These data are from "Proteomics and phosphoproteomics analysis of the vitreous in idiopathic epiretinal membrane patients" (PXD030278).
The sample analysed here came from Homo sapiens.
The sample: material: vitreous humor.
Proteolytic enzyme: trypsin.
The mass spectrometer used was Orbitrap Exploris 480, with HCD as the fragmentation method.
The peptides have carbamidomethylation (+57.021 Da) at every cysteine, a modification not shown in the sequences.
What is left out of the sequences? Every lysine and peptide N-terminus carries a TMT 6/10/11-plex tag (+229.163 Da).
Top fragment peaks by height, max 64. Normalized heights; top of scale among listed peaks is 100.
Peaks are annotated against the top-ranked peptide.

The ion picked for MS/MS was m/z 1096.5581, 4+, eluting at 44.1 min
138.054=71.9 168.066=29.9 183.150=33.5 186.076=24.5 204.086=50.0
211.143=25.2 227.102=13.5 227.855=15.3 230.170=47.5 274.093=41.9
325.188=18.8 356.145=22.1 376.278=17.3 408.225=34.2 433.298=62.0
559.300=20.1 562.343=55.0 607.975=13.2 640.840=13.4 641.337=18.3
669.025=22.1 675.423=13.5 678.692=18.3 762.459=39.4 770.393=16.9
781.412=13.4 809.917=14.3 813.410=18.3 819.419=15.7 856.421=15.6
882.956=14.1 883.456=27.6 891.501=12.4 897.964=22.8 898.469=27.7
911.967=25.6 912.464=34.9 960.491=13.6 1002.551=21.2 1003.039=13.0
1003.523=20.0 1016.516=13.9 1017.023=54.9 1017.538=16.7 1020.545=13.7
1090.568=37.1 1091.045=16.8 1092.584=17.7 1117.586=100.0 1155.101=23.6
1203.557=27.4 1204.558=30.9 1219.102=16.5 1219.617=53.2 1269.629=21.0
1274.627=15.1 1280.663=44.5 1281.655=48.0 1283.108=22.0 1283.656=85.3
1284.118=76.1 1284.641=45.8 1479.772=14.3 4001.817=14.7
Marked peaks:
376.278	y1 +K
433.298	y2 +G
562.343	y3 +E
675.423	y4 +L
762.459	y5 +S
891.501	y6 +E
1020.545	y7 +E
1117.586	y8 +P
559.300	y8^2+
1280.663	y9 +Y
640.840	y9^2+
1281.655	y20^2+
1203.557	b9
882.956	b12^2+ +KGF
607.975	b13^3+ +G
1016.516	b15^2+ +PI
1219.102	b18^2+ +FEE
1274.627	b30^3+
1003.523	y7-NH3
325.188	int(PIN)
356.145	int(PEE)
230.170	intact tag
641.337	y9^2+ iso1
883.456	b12^2+ iso1
1204.558	b9 iso1
Top candidate: YGHGVSEEDKGFGPIFEEQPINTIYPEESLEGK, strong
Chemical formula: C190[13C]12H303N42[15N]3O63; Precursor error: -3.9 ppm; Share of listed intensity explained: 39%; Cleavages seen: 14 of 32; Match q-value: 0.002; Protein match: Contactin-1 (CNTN1, Q12860); Position in protein: 28-60; Taxon: Homo sapiens; Residues whose order the peaks leave open: Y1-D9, K10-F12, P14-I15, F16-E18, Q19-I24